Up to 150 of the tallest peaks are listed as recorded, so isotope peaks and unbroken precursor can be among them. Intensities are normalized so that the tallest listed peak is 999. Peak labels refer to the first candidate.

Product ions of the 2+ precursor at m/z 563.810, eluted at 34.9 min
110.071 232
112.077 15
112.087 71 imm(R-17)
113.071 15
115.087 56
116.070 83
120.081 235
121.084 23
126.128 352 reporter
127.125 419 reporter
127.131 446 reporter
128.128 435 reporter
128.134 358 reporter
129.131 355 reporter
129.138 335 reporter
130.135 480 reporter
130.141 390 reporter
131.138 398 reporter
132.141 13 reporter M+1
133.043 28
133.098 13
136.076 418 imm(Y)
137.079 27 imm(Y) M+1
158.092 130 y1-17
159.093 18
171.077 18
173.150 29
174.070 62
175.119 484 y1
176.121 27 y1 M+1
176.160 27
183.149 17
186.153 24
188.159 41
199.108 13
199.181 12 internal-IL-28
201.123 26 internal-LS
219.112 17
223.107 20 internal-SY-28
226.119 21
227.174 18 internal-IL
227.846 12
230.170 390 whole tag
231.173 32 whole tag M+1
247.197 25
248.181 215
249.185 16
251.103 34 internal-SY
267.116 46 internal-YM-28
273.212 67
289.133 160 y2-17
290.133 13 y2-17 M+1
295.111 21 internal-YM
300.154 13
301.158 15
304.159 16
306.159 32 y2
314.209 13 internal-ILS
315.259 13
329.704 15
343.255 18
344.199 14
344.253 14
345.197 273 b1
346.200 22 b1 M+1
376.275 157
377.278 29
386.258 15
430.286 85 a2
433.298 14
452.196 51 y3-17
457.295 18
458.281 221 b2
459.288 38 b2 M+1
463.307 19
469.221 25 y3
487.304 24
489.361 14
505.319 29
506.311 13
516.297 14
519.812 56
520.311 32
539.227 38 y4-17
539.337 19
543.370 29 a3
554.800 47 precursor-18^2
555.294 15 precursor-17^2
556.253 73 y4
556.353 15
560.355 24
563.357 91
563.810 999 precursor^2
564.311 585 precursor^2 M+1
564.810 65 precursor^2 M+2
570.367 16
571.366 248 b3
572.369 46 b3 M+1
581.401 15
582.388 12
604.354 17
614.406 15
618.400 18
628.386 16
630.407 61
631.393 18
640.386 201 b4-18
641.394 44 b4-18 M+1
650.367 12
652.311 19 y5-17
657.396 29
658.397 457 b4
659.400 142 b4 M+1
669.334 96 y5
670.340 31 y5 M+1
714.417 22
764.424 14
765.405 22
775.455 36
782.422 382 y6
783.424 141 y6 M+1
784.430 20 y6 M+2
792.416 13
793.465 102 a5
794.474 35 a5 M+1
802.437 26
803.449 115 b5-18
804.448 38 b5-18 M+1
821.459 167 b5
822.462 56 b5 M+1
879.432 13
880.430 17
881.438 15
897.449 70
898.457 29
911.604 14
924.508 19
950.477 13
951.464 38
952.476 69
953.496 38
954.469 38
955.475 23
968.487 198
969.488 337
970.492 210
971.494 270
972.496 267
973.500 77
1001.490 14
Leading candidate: (tmt)-DILSYMR (prob. 99%)
Chemical formula: C47[13C]4H84N11[15N]O14S
Calculated monoisotopic mass: 1125.6055 Da
Share of listed intensity explained: 72%
Bonds covered: 6 of 6
Protein match: Glutathione peroxidase 3 (GPX3, P22352)
Species: Homo sapiens
Precursor neutral mass: 1125.605 Da
Termini: one end was not made by the enzyme

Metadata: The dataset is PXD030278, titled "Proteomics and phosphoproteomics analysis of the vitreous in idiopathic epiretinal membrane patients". Source organism: Homo sapiens. Conditions of this sample: material: vitreous humor. Digestion: trypsin. Setup: Orbitrap Exploris 480, HCD.